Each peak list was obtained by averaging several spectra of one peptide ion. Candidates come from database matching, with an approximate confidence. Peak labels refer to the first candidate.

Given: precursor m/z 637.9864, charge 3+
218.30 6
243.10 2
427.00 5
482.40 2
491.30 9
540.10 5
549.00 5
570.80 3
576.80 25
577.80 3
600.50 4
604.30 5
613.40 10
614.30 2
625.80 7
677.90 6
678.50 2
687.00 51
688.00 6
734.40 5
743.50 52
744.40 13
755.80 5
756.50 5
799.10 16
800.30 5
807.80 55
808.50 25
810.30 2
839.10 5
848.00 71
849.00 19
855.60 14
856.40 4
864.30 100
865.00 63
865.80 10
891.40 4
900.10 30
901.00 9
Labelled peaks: y9^2 (491.30); y11^2 +ED (613.40); y13^2 +LF (743.50); y14^2 +E (807.80); y15^2 +I (864.30); y15^3 (576.80); y16^2 +A (900.10); b4 (427.00); b15^2 (848.00); y12^2 or b6 (687.00); y15-18^2 or y15-17^2 (855.60)
Sequence: IAIELFEDGDHNKPDAK (very high, 99%)
Mods: none
Formula: C84H130N22O29
Calculated mass: 1910.9374 Da
Matched intensity: 63%
Species: Escherichia coli

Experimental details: Derived from Escherichia coli. Peptide fragmentation: CID. Fragment masses are of low resolution, good to about 0.5 m/z.